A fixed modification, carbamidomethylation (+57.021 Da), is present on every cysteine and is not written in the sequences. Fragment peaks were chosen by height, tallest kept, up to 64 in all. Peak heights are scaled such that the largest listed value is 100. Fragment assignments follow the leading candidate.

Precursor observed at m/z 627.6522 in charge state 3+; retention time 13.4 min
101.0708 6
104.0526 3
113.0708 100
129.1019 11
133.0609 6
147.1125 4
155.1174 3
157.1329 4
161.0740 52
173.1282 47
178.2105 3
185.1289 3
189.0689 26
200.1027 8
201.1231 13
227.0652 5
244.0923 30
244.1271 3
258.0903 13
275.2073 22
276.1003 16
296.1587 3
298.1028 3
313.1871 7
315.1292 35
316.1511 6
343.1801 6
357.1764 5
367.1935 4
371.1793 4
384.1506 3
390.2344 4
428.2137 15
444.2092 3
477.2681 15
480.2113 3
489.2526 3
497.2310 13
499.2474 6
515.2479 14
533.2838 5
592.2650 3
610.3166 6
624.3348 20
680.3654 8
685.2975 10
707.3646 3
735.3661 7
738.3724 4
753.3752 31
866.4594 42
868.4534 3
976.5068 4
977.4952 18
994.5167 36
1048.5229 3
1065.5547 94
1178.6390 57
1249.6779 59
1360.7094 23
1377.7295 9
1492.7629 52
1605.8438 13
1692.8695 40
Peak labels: 147.1125 (y1), 275.2073 (y2), 390.2344 (y3), 477.2681 (y4), 624.3348 (y5), 753.3752 (y6), 866.4594 (y7), 994.5167 (y8), 1065.5547 (y9), 533.2838 (y9^2), 1178.6390 (y10), 1249.6779 (y11), 1377.7295 (y12), 1492.7629 (y13), 1605.8438 (y14), 1692.8695 (y15), 189.0689 (b2), 276.1003 (b3), 129.1019 (y1-H2O), 735.3661 (y6-H2O), 976.5068 (y8-H2O), 977.4952 (y8-NH3), 489.2526 (y8-NH3^2), 1048.5229 (y9-NH3), 1360.7094 (y12-NH3), 680.3654 (y12-H2O^2), 738.3724 (y13-NH3^2), 258.0903 (b3-H2O), 685.2975 (b7-H2O), 161.0740 (a2), 157.1329 (internal AL-CO), 173.1282 (internal SI-CO), 185.1289 (internal AL), 200.1027 (internal QA), 201.1231 (internal SI), 244.0923 (internal DQ), 244.1271 (internal DK), 313.1871 (internal QAL), 315.1292 (internal DQA), 316.1511 (internal SID), 357.1764 (internal IDQ), 428.2137 (internal IDQA), 444.2092 (internal SIDQ), 101.0708 (imm. Q), 104.0526 (imm. M)
First choice: GMSIDQALAQLEFSDKK, 99%
Modifications: none
Formula: C81H133N21O28S
Share of listed intensity explained: 82%
Measured neutral mass: 1879.935 Da

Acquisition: Peptides were generated by digestion with trypsin. Data were collected on Orbitrap Fusion Lumos.